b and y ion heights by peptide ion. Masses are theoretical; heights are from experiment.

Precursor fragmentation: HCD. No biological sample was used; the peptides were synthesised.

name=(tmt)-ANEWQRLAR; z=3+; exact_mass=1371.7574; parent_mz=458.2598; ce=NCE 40
ProductMz;RA;Ion
175.119;81.0;y1+
246.156;22.0;y2+
258.174;3.0;y4++
301.207;35.0;b1+
322.204;3.0;y5++
359.240;35.0;y3+
415.250;100.0;b2+
479.764;3.0;y7++
507.770;16.0;b6++
515.341;1.0;y4+
536.786;7.0;y8++
544.293;92.0;b3+
564.312;5.0;b7++
643.400;2.0;y5+
730.372;12.0;b4+
858.431;7.0;b5+
1014.532;4.0;b6+

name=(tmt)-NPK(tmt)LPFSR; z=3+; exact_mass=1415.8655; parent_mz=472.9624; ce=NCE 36
ProductMz;RA;Ion
175.119;50.0;y1+
253.640;1.0;y4++
262.151;6.0;y2+
344.213;57.0;b1+
399.766;62.0;b3++
409.219;3.0;y3+
441.266;2.0;b2+
456.308;89.0;b4++
488.811;2.0;y6++
504.834;3.0;b5++
506.272;28.0;y4+
537.337;100.0;y7++
578.368;29.0;b6++
619.356;9.0;y5+
621.884;36.0;b7++
1073.667;4.0;y7+

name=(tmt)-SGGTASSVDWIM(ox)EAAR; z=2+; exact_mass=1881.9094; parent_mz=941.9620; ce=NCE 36
ProductMz;RA;Ion
175.119;20.0;y1+
246.156;3.0;y2+
317.202;24.0;b1+
374.224;6.0;b2+
431.245;7.0;b3+
446.236;8.0;y4+
532.293;14.0;b4+
593.271;1.0;y5+
603.330;18.0;b5+
690.362;14.0;b6+
706.355;1.0;y6+
777.394;17.0;b7+
876.462;14.0;b8+
892.435;12.0;y7+
991.489;100.0;b9+
1007.461;1.0;y8+
1177.569;22.0;b10+
1193.562;1.0;y10+
1280.594;1.0;y11+
1290.653;12.0;b11+
1566.731;2.0;b13+
1708.805;1.0;b15+

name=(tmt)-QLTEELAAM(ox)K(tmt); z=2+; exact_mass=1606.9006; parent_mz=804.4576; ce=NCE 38
ProductMz;RA;Ion
358.229;100.0;b1+
376.276;40.0;y1+
471.313;42.0;b2+
523.311;5.0;y2+
572.361;21.0;b3+
594.348;5.0;y3+
665.385;5.0;y4+
701.403;27.0;b4+
778.469;3.0;y5+
830.446;48.0;b5+
907.512;2.0;y6+
943.530;27.0;b6+
1014.567;22.0;b7+
1036.555;1.0;y7+
1085.604;14.0;b8+
1137.602;2.0;y8+
1232.639;1.0;b9+
1250.686;2.0;y9+

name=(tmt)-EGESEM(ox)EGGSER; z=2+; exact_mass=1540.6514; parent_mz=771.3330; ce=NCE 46
ProductMz;RA;Ion
175.119;100.0;y1+
304.162;12.0;y2+
359.213;37.0;b1+
391.194;7.0;y3+
416.234;23.0;b2+
448.215;10.0;y4+
505.237;54.0;y5+
545.277;52.0;b3+
632.309;34.0;b4+
634.279;17.0;y6+
761.352;54.0;b5+

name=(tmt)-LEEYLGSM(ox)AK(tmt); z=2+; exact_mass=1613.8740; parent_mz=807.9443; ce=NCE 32
ProductMz;RA;Ion
343.254;71.0;b1+
376.276;55.0;y1+
447.313;41.0;y2+
472.297;71.0;b2+
594.348;6.0;y3+
601.339;100.0;b3+
681.380;9.0;y4+
738.402;32.0;y5+
764.403;99.0;b4+
851.486;18.0;y6+
877.487;72.0;b5+
934.508;34.0;b6+
1014.549;17.0;y7+
1021.540;30.0;b7+
1143.592;12.0;y8+
1168.576;7.0;b8+
1239.613;8.0;b9+
1272.634;18.0;y9+

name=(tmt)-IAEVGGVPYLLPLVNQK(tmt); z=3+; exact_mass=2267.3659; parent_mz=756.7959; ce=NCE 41
ProductMz;RA;Ion
343.254;14.0;b1+
376.276;25.0;y1+
414.291;10.0;b2+
464.295;6.0;y6++
504.334;16.0;y2+
543.334;27.0;b3+
618.377;40.0;y3+
642.402;17.0;b4+
699.424;18.0;b5+
717.446;22.0;y4+
756.445;100.0;b6+
830.530;7.0;y5+
855.514;95.0;b7+
927.582;52.0;y6+
952.567;2.0;b8+
1040.667;5.0;y7+
1115.630;15.0;b9+
1153.751;1.0;y8+
1228.714;4.0;b10+

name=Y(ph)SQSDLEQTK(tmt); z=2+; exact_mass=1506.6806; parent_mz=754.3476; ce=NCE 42
ProductMz;RA;Ion
331.069;33.0;b2+
376.276;100.0;y1+
459.128;26.0;b3+
477.323;93.0;y2+
605.382;74.0;y3+
734.425;64.0;y4+
847.509;35.0;y5+
962.536;24.0;y6+
1049.568;27.0;y7+

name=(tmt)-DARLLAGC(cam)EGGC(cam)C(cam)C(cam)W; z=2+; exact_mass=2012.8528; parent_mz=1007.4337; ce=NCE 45
ProductMz;RA;Ion
205.097;18.0;y1+
345.197;100.0;b1+
365.128;34.0;y2+
416.234;23.0;b2+
463.785;6.0;b7++
525.158;5.0;y3+
543.800;9.0;b8++
572.335;26.0;b3+
608.321;14.0;b9++
636.832;15.0;b10++
665.343;10.0;b11++
685.419;7.0;b4+
745.358;2.0;b12++
798.503;6.0;b5+
869.541;4.0;b6+
926.562;4.0;b7+
1086.593;1.0;b8+
1215.635;4.0;b9+
1272.657;2.0;b10+
1329.678;3.0;b11+
1669.670;3.0;y14+